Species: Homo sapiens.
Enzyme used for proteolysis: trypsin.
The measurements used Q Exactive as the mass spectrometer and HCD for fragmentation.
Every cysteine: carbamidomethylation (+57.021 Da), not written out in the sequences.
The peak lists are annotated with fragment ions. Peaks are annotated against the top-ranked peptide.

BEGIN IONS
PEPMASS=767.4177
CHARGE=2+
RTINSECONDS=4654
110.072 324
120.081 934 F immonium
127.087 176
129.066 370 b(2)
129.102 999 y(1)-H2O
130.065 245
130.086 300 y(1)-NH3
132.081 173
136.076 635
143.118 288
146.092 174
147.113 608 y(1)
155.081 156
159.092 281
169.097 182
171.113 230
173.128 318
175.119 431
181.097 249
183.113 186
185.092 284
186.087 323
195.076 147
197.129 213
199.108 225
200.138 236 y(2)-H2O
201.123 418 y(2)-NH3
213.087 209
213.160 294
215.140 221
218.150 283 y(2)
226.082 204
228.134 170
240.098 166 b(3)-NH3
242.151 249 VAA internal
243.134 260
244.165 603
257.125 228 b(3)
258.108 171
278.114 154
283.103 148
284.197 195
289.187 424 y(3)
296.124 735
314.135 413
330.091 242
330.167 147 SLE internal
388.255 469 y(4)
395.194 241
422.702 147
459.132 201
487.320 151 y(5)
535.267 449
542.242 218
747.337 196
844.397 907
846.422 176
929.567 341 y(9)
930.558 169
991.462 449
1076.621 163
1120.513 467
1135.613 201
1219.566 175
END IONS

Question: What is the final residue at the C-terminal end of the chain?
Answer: K, lysine.

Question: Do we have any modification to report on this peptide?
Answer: None.

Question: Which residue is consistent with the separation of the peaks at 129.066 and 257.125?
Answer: Difference 128.059, in line with glutamine (Q) (residue mass 128.059).

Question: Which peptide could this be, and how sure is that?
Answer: AGQNSFSLELVVAAK
Reliability: 0.99

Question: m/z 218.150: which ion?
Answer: m/z 218.150 is due to y(2), that is, the last 2 residues (AK), charge 1+.

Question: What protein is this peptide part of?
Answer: Palladin (PALLD, Q8WX93), residues 1214 to 1228.

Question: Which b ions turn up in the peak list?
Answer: b2 and b3.

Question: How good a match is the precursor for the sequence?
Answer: Calculation gives m/z 767.4172, hence an error of +0.6 ppm.